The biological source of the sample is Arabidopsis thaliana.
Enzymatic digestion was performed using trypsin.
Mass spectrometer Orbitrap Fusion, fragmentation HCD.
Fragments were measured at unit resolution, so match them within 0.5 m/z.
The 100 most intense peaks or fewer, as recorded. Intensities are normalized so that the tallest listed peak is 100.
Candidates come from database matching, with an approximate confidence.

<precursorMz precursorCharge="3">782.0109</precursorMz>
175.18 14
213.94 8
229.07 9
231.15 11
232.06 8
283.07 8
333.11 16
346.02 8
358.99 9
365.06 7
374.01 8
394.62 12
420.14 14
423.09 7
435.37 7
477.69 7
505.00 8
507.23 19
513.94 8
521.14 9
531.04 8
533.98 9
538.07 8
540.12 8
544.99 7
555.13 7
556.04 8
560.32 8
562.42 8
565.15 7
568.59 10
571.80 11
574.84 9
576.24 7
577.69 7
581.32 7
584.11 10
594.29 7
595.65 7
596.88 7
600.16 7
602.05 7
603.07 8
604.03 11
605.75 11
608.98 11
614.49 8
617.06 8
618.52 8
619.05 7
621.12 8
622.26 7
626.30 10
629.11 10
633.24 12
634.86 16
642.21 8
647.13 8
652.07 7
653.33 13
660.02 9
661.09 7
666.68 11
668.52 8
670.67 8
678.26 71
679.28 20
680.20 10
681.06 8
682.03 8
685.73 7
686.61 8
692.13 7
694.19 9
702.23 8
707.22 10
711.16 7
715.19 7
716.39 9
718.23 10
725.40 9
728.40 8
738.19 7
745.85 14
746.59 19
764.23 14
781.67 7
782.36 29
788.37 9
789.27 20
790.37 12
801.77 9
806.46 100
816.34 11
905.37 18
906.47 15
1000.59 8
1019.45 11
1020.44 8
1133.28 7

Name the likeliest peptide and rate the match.
AAAC(cam)FGFSGGGNNNNVQGNSSGTR (secure)

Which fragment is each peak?
y8 = 806.46; y7 = 678.26; y8-NH3 = 789.27; y7 iso1 = 679.28; y5 = 507.23; y9 = 905.37; y3 = 333.11; y4 = 420.14; y1 = 175.18; y8-NH3 iso1 = 790.37; y10 = 1019.45; b7-H2O = 707.22; b5 = 521.14; b7 = 725.40; b4 = 374.01; y10 iso1 = 1020.44; y15^2 = 738.19

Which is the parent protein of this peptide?
Transcription factor SPATULA (SPT, Q9FUA4), residues 126 to 149; the same sequence is also encoded elsewhere (other genes: 2).

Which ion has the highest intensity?
The ion y8 gives the peak at m/z 806.46; it corresponds to the last 8 residues (QGNSSGTR), charge 1+.

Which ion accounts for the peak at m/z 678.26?
m/z 678.26 represents y7, namely the last 7 residues (GNSSGTR), charge 1+.